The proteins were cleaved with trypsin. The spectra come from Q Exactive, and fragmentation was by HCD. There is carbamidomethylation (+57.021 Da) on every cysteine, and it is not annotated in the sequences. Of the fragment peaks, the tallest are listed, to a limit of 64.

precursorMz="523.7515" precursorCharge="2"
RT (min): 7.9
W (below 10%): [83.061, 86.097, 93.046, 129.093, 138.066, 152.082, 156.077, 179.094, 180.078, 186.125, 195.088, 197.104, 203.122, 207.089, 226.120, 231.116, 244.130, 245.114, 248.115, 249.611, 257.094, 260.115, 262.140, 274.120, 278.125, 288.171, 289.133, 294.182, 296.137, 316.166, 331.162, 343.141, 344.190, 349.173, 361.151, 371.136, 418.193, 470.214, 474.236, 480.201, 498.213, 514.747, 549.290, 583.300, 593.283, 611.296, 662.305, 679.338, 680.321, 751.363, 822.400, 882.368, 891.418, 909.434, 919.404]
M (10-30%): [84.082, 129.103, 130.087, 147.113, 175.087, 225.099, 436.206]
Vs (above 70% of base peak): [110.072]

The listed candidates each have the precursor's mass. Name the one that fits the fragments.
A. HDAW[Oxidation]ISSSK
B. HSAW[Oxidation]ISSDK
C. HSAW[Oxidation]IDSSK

B
Count the b and y ions that match: 2 for A, 13 for B and 11 for C.

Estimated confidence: 90%
Explained peaks: y1 at 147.113, y2 at 262.140, y3 at 349.173, y4 at 436.206, y5 at 549.290, y6 at 751.363, y7 at 822.400, y8 at 909.434, b2 at 225.099, b3 at 296.137, b4 at 498.213, b4^2 at 249.611, b5 at 611.296, y1-H2O at 129.103, y1-NH3 at 130.087, y2-H2O at 244.130, y2-NH3 at 245.114, y3-H2O at 331.162, y4-H2O at 418.193, y8-H2O at 891.418, b2-H2O at 207.089, b3-H2O at 278.125, b4-H2O at 480.201, b5-H2O at 593.283, b6-H2O at 680.321, a2 at 197.104, a4 at 470.214, a5 at 583.300, precursor-H2O^2 at 514.747, int(AW[Oxidation]) at 274.120, int(W[Oxidation]I-CO) at 288.171, int(W[Oxidation]I) at 316.166, int(SAW[Oxidation]-H2O) at 343.141, int(SAW[Oxidation]) at 361.151, int(SAW[Oxidation]I) at 474.236, K-NH3 immonium at 84.082, L/I immonium at 86.097, H immonium at 110.072